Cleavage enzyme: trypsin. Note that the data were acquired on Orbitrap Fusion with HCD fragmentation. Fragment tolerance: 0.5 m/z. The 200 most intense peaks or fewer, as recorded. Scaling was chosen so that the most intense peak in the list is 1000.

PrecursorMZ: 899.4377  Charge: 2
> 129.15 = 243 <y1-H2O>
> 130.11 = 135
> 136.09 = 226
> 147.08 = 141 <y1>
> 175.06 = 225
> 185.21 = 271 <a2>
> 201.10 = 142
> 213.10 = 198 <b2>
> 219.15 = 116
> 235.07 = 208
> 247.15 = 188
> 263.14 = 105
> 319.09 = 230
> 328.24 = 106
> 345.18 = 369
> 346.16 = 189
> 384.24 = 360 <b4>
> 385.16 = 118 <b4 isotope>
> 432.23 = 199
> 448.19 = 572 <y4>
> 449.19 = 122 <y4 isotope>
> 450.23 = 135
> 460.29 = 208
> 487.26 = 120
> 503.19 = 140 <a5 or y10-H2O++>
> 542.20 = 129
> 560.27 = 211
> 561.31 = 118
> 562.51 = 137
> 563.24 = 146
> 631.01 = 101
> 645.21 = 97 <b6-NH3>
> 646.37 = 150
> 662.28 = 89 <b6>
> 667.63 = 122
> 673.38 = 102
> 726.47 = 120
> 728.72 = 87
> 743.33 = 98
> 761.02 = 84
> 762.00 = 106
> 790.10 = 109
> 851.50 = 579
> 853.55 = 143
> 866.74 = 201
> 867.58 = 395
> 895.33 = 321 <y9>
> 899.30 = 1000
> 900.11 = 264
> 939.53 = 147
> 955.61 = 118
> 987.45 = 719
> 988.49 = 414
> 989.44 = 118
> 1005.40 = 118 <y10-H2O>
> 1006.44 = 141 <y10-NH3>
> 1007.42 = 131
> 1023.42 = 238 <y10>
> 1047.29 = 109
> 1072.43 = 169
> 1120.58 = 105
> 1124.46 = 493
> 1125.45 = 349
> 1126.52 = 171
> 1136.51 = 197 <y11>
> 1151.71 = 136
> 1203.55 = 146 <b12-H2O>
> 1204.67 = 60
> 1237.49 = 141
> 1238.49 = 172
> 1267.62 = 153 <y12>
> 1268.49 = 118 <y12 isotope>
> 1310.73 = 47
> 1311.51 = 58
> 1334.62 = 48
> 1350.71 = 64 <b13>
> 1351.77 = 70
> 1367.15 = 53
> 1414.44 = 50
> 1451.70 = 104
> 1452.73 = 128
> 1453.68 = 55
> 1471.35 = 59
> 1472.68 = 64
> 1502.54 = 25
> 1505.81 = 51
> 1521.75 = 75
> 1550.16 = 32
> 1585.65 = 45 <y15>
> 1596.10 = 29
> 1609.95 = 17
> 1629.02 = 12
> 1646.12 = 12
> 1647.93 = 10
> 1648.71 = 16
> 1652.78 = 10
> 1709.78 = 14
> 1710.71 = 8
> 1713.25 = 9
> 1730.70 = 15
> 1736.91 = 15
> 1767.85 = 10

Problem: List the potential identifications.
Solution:
1. VINGFMIQGGGFEPGM(ox)K, 0.98

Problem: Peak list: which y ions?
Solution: y1, y4, y9, y10, y11, y12 and y15.

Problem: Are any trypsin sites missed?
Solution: Missed sites: 0.